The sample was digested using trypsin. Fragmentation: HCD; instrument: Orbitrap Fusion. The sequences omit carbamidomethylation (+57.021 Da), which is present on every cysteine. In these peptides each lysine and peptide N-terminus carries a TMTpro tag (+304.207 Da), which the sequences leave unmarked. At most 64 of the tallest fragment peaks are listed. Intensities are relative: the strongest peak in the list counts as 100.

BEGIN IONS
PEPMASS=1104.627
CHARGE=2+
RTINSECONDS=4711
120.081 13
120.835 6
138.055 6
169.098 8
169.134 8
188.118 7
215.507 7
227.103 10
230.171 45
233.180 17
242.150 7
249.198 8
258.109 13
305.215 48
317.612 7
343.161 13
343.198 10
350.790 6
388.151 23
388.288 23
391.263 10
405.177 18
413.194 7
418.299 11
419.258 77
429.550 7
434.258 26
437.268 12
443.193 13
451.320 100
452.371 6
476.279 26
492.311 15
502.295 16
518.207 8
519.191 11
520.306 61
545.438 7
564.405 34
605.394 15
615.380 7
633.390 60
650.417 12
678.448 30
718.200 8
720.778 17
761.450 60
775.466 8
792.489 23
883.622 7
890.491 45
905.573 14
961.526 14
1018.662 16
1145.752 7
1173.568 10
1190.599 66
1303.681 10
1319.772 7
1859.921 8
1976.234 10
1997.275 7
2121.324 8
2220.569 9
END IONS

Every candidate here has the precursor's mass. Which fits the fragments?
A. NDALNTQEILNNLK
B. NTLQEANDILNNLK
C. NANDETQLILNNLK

NTLQEANDILNNLK, labeled B.

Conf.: very strong, 99%
Fragment matches:
451.320,y1
419.258,b1
1190.599,b8
520.306,b2
761.450,b4
633.390,b3
305.215,cleaved tag
890.491,b5
564.405,y2
678.448,y3
792.489,y4
1018.662,y6
502.295,b2-H2O
492.311,a2
605.394,a3
905.573,y5
961.526,b6
258.109,QE internal
343.161,NDI internal
391.263,a1
1173.568,b8-NH3
1303.681,b9
343.198,TLQ internal
775.466,y4-NH3
242.150,LQ internal
615.380,b3-H2O